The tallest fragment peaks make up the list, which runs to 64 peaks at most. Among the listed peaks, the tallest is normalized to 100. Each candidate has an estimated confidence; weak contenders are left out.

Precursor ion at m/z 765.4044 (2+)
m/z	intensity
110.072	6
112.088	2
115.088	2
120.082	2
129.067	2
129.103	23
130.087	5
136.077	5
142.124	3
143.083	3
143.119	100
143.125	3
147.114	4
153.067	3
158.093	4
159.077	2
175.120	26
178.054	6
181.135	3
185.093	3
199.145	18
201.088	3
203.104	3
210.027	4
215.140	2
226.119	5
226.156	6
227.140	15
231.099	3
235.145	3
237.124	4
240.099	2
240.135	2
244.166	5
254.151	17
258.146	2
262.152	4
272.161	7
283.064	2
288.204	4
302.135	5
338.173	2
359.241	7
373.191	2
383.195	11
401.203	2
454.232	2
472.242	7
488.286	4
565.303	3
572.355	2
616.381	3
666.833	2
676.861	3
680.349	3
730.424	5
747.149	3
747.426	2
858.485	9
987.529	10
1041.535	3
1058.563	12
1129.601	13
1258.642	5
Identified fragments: a(1) = 143.119, y(1) = 175.120, b(2)-18 = 254.151, y(10) = 1129.601, y(9) = 1058.563, b(3)-18 = 383.195, y(8) = 987.529, y(7) = 858.485, b(2) = 272.161, b(4) = 472.242, y(3) = 359.241, a(2) = 244.166, y(6) = 730.424, int TEA = 302.135, y(11) = 1258.642, y(2) = 288.204, y(4) = 488.286, y(1)-17 = 158.093, y(5) = 616.381, int EA = 201.088, int AA = 143.083, int TE = 231.099, y(10)^2+ = 565.303, y(12)^2+ = 680.349, int TE-28 = 203.104, y(9)-17 = 1041.535, int KE-18 = 240.135, b(3) = 401.203, int AA-28 = 115.088, int KE = 258.146, b(4)-18 = 454.232, imm. R-17 = 112.088
Possible sequences: {"[Carbamidomethyl]-LTEAAEQNKEAIR": "90%"}
Calculated mass: 1528.7845 Da
Share of listed intensity explained: 65%
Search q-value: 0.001
From protein: Neurofilament medium polypeptide (NEFM, P07197)
Protein's organism: Homo sapiens

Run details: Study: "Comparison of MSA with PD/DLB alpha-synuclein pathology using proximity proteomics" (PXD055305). The sample was obtained from Homo sapiens. Sample details: material: post-mortem brain sections (striatum and midbrain, pooled); extract: streptavidin bead capture of BAR-biotinylated proteins. Proteins were cut into peptides with trypsin. Instrument: Orbitrap Fusion (fragmentation by HCD).